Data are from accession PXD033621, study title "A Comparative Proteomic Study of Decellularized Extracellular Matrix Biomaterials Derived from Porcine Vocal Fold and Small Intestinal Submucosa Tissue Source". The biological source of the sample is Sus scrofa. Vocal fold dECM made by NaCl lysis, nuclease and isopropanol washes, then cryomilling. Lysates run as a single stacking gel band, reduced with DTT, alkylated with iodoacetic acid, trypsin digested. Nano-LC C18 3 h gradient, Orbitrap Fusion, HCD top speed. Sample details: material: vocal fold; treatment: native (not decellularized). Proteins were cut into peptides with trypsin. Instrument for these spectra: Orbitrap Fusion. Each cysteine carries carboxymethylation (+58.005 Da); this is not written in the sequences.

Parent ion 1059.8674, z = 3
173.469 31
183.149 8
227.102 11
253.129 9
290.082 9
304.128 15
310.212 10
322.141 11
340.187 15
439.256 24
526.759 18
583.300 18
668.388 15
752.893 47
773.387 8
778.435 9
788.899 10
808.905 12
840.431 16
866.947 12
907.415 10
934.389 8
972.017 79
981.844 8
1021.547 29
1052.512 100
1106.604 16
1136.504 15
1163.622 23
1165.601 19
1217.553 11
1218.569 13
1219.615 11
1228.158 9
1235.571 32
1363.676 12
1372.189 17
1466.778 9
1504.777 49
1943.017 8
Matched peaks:
y(5) 668.39
y(7) +GD 840.43
y(9) +PD 1052.51
y(9)²⁺ 526.76
y(10) +L 1165.60
y(10)²⁺ 583.30
y(13) +PEI 1504.78
y(13)²⁺ 752.89
y(15)²⁺ +VE 866.95
y(17) +PI 1943.02
y(17)²⁺ 972.02
y(18)²⁺ +V 1021.55
y(20)²⁺ +GI 1106.60
y(21)²⁺ +N 1163.62
y(24)²⁺ +CQQ 1372.19
b(3) +YAS 322.14
b(10) 1136.50
b(11) +V 1235.57
y(14)-NH3²⁺ 808.91
y(24)-NH3²⁺ 1363.68
b(3)-H2O 304.13
b(11)-H2O 1217.55
int EP 227.10
int CQ 290.08
int IVP 310.21
int PEI 340.19
int PIVE 439.26
Possible sequences:
- YASICQQNGIVPIVEPEILPDGDHDLKR 0.90
Mods: only the fixed ones
Chemical formula: C139H221N37O46S
Monoisotopic mass: 3176.5812 Da
Precursor mass error: -0.3 ppm
Backbone bonds with an ion: 12 of 27
Order not fixed by the main ion series: Y1-S3, C5-Q7, G9-I10, P12-I13, V14-E15, P16-I18, P20-D21, G22-D23, H24-R28